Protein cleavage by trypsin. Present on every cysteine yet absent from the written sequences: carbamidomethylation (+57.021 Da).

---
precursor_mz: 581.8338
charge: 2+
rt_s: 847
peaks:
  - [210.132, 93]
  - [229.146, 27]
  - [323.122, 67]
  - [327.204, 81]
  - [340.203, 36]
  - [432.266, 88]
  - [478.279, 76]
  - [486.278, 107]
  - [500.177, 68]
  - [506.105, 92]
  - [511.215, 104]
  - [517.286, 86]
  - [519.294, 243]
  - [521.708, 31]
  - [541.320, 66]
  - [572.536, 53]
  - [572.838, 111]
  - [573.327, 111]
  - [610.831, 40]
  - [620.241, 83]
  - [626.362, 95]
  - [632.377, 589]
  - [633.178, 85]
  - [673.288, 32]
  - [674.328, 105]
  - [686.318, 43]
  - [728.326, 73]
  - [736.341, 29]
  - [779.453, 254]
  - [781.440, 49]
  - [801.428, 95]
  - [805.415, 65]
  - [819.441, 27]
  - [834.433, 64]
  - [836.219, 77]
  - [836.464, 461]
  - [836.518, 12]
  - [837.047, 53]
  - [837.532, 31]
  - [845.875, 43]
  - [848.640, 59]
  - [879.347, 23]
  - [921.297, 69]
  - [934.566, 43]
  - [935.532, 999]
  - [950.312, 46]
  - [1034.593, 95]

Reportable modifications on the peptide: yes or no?
Negative.

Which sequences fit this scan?
1. QVVGFISGTVR, 0.99

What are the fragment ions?
327.204 [b3+], 432.266 [y4+], 519.294 [y5+], 572.838 [p-H2O++], 573.327 [p-NH3++], 626.362 [b6-H2O+], 632.377 [y6+], 779.453 [y7+], 819.441 [y8-NH3+], 836.464 [y8+], 935.532 [y9+], 1034.593 [y10+]

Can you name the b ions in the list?
b3.